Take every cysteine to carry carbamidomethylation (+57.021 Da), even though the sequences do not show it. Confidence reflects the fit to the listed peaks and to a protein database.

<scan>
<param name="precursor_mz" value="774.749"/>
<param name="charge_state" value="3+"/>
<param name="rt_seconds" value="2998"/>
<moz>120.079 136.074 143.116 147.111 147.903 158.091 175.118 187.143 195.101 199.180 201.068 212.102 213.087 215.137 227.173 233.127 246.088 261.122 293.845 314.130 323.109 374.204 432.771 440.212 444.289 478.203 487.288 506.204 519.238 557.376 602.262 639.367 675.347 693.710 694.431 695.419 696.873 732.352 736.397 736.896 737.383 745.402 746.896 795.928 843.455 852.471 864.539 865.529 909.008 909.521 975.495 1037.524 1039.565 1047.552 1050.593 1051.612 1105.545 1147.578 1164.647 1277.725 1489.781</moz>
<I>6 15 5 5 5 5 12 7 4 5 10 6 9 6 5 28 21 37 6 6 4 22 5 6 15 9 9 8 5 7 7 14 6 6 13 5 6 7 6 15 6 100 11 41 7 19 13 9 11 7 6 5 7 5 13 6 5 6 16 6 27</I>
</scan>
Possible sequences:
1. MNPYILTPDLNGEGLHIGIVR 0.99
Chemical formula: C104H168N28O30S
Calculated monoisotopic mass: 2321.2202 Da
Share of listed intensity explained: 78%
Bonds covered: 14 of 20
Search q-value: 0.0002
Precursor neutral mass: 2321.225 Da
Residues whose order the peaks leave open: M1-N2, P3-Y4, G12-E13, G14-L15, G18-V20
Annotation: [(745.402, "y14^2"), (795.928, "y15^2"), (261.122, "internal-PY"), (233.127, "internal-PY-CO"), (1489.781, "y14"), (374.204, "internal-PYI"), (246.088, "b2"), (852.471, "y16^2"), (1164.647, "y11"), (736.896, "y14-NH3^2"), (136.074, "Y immonium"), (444.289, "y4"), (639.367, "y12^2"), (1050.593, "y10"), (864.539, "y8"), (694.431, "y6"), (175.118, "y1"), (909.008, "y17^2"), (487.288, "internal-PYIL"), (213.087, "internal-PD"), (506.204, "b4"), (557.376, "y5"), (602.262, "b5-NH3"), (843.455, "y16-H2O^2"), (187.143, "internal-LT-CO"), (736.397, "y14-H2O^2"), (696.873, "y13^2"), (1277.725, "y12"), (314.130, "internal-TPD"), (440.212, "internal-PDLN"), (212.102, "internal-NP"), (215.137, "internal-LT"), (158.091, "y1-NH3"), (199.180, "internal-IL-CO"), (227.173, "internal-IL"), (432.771, "y8^2")]

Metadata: For digestion, trypsin was used. Instrument = Orbitrap Exploris 480; fragmentation = HCD.